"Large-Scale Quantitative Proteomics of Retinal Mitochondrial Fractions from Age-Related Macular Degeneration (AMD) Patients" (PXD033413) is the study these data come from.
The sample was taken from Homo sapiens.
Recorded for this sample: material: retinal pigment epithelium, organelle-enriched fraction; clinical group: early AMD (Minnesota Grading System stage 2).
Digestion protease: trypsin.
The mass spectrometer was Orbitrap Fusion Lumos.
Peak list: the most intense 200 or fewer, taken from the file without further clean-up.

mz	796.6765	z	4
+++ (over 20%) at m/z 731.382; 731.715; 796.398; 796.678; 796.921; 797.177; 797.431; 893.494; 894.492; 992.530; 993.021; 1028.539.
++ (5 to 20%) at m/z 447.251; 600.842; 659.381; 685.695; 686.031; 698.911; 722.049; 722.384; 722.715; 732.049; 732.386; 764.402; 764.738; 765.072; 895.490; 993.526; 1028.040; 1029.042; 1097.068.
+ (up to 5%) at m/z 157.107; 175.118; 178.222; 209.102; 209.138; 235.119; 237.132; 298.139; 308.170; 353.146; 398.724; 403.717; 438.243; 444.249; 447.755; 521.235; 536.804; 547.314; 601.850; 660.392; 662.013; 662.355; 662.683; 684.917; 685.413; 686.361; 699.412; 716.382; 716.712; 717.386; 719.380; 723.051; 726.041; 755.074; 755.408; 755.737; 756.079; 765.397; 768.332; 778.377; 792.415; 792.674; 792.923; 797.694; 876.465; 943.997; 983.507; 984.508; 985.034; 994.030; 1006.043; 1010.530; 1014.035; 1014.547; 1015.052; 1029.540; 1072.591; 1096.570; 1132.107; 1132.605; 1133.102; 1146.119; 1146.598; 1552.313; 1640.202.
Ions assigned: 157.107 = y1-H2O | 175.118 = y1 | 209.102 = internal AH | 235.119 = internal PH | 237.132 = b2-NH3 | 308.170 = internal AHV | 398.724 = y7^2 | 438.243 = y8-H2O^2 | 447.251 = y8^2 | 447.755 = y8^2 M+1 | 536.804 = b9^2 | 659.381 = y6 | 662.013 = b19^3 | 685.695 = b20^3 | 686.031 = b20^3 M+1 | 686.361 = b20^3 M+2 | 698.911 = b12^2 | 699.412 = b12^2 M+1 | 731.382 = b21^3 | 731.715 = b21^3 M+1 | 732.049 = b21^3 M+2 | 732.386 = b21^3 M+3 | 764.402 = b22^3 | 764.738 = b22^3 M+1 | 765.072 = b22^3 M+2 | 792.415 = precursor-NH3^4 | 796.678 = precursor^4 | 876.465 = y8-NH3 | 893.494 = y8 | 894.492 = y8 M+1 | 895.490 = y8 M+2 | 983.507 = b19-H2O^2 | 992.530 = b19^2 | 1028.040 = b20^2 | 1028.539 = b20^2 M+1 | 1029.042 = b20^2 M+2 | 1029.540 = b20^2 M+3 | 1072.591 = b9 | 1096.570 = b21^2 | 1097.068 = b21^2 M+1
Shortlist: {"RPVRPHTVEKPVPSSSGGDAHVPHGSQVIR": 0.90}
Modifications: none | Precursor error: -1.3 ppm | Backbone bonds with an ion: 9 of 29 | Protein's organism: Homo sapiens | Order not shown by the fragments: R1-E9, K10-V12, P13-D19, G25-I29